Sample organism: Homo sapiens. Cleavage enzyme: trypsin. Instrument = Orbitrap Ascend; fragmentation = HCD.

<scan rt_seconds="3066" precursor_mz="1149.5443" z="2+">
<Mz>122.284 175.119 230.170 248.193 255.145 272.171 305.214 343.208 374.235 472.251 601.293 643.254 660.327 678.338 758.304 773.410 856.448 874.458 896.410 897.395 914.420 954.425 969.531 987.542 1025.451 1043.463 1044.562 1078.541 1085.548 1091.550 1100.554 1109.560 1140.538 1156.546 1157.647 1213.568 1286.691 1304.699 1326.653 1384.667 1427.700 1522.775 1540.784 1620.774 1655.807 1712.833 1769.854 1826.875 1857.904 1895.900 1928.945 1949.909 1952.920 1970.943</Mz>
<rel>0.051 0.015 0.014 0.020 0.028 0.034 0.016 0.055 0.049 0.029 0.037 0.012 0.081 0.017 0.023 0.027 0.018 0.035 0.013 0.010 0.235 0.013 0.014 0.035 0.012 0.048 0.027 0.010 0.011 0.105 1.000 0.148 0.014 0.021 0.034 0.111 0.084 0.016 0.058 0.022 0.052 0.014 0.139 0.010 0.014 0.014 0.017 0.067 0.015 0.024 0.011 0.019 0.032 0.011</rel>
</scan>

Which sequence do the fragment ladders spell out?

Given a precursor m/z of 1149.5443 and a charge of 2+, the neutral mass equals 2297.074 Da.

The y-ion series, read from the C-terminus, with a start of 19.018 (water plus a proton):
y1 175.119: +156.101 = R
y2 272.171: +97.052 = P
y3 343.208: +71.037 = A
y4 472.251: +129.043 = E
y5 601.293: +129.042 = E
y(n) 914.420: +313.127 = an unassigned stretch
y(n) 1043.463: +129.043 = E
y(n) 1156.546: +113.083 = L/I
y(n) 1213.568: +57.022 = G
y(n) 1326.653: +113.085 = L/I
y(n) 1427.700: +101.047 = T
y(n) 1540.784: +113.084 = L/I
y(n) 1655.807: +115.023 = D
y(n) 1712.833: +57.026 = G
y(n) 1769.854: +57.021 = G
y(n) 1826.875: +57.021 = G
Gap between the last y ion and the whole peptide (MH+): 471.21 = S(+79.97) with the terminal +304.21

With a proton (1.007) as the starting point, the b ladder from the N-terminus reads:
b(n) 758.304: +757.297 = an unassigned stretch
b(n) 1384.667: +626.363 = an unassigned stretch

These singly charged ions give only part of the sequence: [+304.2071]-S[+79.9663]GGGDLTLGLE[313.127]EEAPR. Read L as L or I.

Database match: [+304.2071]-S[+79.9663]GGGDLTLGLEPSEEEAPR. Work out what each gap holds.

- PSE: calculated 313.127, observed 313.127
The peptide's calculated mass is 2297.075 Da.

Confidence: 99%
Peak assignments: 175.119 y1, 272.171 y2, 343.208 y3, 472.251 y4, 601.293 y5, 914.420 y8, 1043.463 y9, 1156.546 y10, 1213.568 y11, 1326.653 y12, 1427.700 y13, 1540.784 y14, 1655.807 y15, 1712.833 y16, 1769.854 y17, 1826.875 y18, 758.304 b5, 1384.667 b11, 255.145 y2-NH3, 896.410 y8-H2O, 897.395 y8-NH3, 1025.451 y9-H2O, 1522.775 y14-H2O, 660.327 b5-H3PO4, 773.410 b6-H3PO4, 874.458 b7-H3PO4, 954.425 b7-H2O, 987.542 b8-H3PO4, 1044.562 b9-H3PO4, 1157.647 b10-H3PO4, 1286.691 b11-H3PO4, 1857.904 b16-H3PO4, 1928.945 b17-H3PO4, 1100.554 precursor-H3PO4^2+, 1140.538 precursor-H2O^2+, 643.254 int(PSEEEA), 305.214 tag ion